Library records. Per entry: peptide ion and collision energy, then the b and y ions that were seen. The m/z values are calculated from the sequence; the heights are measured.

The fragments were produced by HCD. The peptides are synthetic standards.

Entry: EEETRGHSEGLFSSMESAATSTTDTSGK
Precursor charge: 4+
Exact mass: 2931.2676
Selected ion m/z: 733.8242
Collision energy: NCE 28
mz|Abundance|Ion
147.113|18|y1
204.134|13|y2
259.092|12|b2
291.166|17|y3
392.214|27|y4
507.241|25|y5
520.249|10|y11++
528.223|16|b9++
556.734|30|b10++
608.289|42|y6
613.276|46|b11++
686.810|67|b12++
709.336|59|y7
730.326|38|b13++
773.842|83|b14++
796.368|99|y8
839.362|54|b15++
839.364|54|b7
897.416|100|y9
903.884|43|b16++
926.396|9|b8
929.395|22|b27+++
947.400|35|b17++
968.453|65|y10
982.918|18|b18++
1039.490|16|y11
1055.439|12|b9
1126.522|21|y12
1225.544|12|b11

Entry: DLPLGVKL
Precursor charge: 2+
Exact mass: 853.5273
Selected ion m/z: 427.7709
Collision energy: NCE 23
mz|Abundance|Ion
132.102|2|y1
229.118|14|b2
260.197|4|y2
313.715|100|y6++
326.171|2|b3
359.265|1|y3
362.224|1|b7++
370.257|1|y7++
416.287|7|y4
439.255|1|b4
529.371|5|y5
595.345|2|b6
626.424|55|y6
723.440|1|b7

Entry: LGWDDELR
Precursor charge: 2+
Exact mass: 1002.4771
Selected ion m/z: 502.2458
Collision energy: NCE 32
mz|Abundance|Ion
171.113|12|b2
175.119|9|y1
288.203|19|y2
357.192|2|b3
417.193|2|y6++
417.246|15|y3
472.219|2|b4
532.273|29|y4
587.246|1|b5
647.299|68|y5
716.289|1|b6
833.379|36|y6
890.400|100|y7